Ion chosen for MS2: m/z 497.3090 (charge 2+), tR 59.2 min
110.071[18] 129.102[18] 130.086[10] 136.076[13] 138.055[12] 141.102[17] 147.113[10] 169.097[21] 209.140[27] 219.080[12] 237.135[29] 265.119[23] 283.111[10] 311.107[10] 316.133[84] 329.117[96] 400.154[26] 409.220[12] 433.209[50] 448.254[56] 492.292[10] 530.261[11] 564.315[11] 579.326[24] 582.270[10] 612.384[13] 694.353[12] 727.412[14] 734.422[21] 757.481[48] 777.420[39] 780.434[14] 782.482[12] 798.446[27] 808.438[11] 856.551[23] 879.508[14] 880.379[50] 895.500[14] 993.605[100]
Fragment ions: 993.605 -> prec | 757.481 -> y7 | 237.135 -> b2 | 209.140 -> a2 | 856.551 -> y8 | 734.422 -> b7 | 110.071 -> imm H | 129.102 -> y1-H2O | 564.315 -> b5 | 130.086 -> y1-NH3 | 147.113 -> y1
First choice: HVVDIVALK
Confidence: 0.95
Also possible: HVLEIAALK (0.05)
The fragments do not clearly separate these candidates.
PTMs: none | Formula: C46H80N12O12 | Calculated monoisotopic mass: 992.6019 Da | Error: +1.6 ppm | Bonds covered: 5 of 8 | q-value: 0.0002 | From protein: U2 small nuclear ribonucleoprotein B'' (SNRPB2, P08579) | Location: 36-44 | Order taken from the database: V3-I5, V6-A7

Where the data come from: In terms of species, the sample is from Homo sapiens. Recorded for this sample: material: primary tumor tissue (colon); clinical group: colorectal adenocarcinoma; extract: HLA class I peptides (W6/32 immunoprecipitation). Measurement was carried out with no protease digestion. The measurements were made on Orbitrap Ascend.